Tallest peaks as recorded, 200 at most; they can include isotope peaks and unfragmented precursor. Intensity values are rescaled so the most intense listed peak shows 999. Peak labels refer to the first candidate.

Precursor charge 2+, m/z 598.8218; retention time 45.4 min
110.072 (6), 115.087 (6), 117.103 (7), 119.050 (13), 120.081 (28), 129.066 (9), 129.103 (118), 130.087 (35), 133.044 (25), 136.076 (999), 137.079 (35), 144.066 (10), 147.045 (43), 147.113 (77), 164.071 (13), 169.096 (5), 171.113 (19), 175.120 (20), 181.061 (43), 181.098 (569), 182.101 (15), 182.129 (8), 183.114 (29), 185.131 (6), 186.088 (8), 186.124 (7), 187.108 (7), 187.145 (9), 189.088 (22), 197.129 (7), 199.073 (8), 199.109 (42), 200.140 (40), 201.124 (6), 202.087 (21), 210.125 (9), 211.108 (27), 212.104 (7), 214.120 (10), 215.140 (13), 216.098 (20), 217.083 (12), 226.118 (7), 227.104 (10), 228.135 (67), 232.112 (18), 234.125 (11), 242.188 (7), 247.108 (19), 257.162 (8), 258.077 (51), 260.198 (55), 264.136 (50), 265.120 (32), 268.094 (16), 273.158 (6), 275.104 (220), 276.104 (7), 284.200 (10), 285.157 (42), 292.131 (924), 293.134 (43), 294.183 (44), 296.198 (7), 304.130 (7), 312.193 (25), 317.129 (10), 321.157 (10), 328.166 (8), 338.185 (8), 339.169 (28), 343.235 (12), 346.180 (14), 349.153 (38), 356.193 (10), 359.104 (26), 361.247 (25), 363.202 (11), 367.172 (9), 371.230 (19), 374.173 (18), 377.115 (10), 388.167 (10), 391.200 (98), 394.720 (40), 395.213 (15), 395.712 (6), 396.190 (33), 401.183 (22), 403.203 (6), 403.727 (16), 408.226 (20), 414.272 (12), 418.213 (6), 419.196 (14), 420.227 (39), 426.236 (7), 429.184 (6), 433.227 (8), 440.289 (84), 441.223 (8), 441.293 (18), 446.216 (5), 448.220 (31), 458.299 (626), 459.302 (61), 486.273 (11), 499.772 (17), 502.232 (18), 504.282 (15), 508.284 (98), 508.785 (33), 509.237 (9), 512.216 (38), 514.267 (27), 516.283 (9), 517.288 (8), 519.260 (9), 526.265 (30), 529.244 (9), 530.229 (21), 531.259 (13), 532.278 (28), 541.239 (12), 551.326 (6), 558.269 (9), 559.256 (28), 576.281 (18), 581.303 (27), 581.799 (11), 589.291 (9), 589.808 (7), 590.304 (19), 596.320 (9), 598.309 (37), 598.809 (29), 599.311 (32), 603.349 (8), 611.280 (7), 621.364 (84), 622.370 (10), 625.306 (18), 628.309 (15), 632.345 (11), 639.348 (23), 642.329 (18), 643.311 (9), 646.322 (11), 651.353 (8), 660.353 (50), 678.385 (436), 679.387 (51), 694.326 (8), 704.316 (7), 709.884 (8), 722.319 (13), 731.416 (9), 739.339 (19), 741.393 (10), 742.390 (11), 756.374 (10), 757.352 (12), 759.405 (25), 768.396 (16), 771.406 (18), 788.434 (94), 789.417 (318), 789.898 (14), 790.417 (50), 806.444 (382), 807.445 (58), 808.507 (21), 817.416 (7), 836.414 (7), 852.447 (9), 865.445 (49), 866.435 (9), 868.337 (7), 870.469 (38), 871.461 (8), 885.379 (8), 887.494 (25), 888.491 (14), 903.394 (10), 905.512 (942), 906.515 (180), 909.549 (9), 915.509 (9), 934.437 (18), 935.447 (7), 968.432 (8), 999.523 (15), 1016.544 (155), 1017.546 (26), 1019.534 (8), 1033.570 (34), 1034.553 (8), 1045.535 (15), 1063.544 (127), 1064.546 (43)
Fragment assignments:
mz,ion
129.103,y1-H2O
130.087,y1-NH3
136.076,imm Y
137.079,imm Y isotope
147.113,y1
171.113,internal PT-CO
181.098,internal PT-H2O
182.101,internal PT-H2O isotope
186.088,internal QG
187.145,internal TL-CO
197.129,internal TL-H2O
199.109,internal PT
200.140,internal QV-CO
215.140,internal TL
228.135,internal QV
242.188,y2-H2O
260.198,y2
264.136,a2
275.104,b2-NH3
285.157,internal VQG
292.131,b2
293.134,b2 isotope
294.183,internal PTL-H2O
312.193,internal PTL
343.235,y3-H2O
349.153,internal QGY
356.193,internal QVQ
361.247,y3
363.202,a3
374.173,b3-NH3
391.200,b3
394.720,y7-H2O++
395.213,y7-NH3++
395.712,y7-NH3++ isotope
403.727,y7++
419.196,internal GYPT
440.289,y4-H2O
441.293,y4-H2O isotope
448.220,internal VQGY
458.299,y4
459.302,y4 isotope
502.232,b4-NH3
508.284,y9-H2O++
508.785,y9-H2O++ isotope
519.260,b4
558.269,b5-H2O
559.256,b5-NH3
576.281,b5
590.304,p-NH3++
603.349,y5-H2O
621.364,y5
622.370,y5 isotope
678.385,y6
679.387,y6 isotope
722.319,b6-NH3
739.339,b6
788.434,y7-H2O
789.417,y7-NH3
790.417,y7-NH3 isotope
806.444,y7
807.445,y7 isotope
887.494,y8-H2O
888.491,y8-H2O isotope
905.512,y8
906.515,y8 isotope
1016.544,y9-NH3
1017.546,y9-NH3 isotope
1033.570,y9
Best match: YQVQGYPTLK (confidence 99%)
Mods: none | Formula: C56H85N13O16 | Calculated mass: 1195.6237 Da | Intensity explained: 78% | Backbone bonds with an ion: 9 of 9 | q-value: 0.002

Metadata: Protease: trypsin. The mass spectrometer was Orbitrap Fusion Lumos.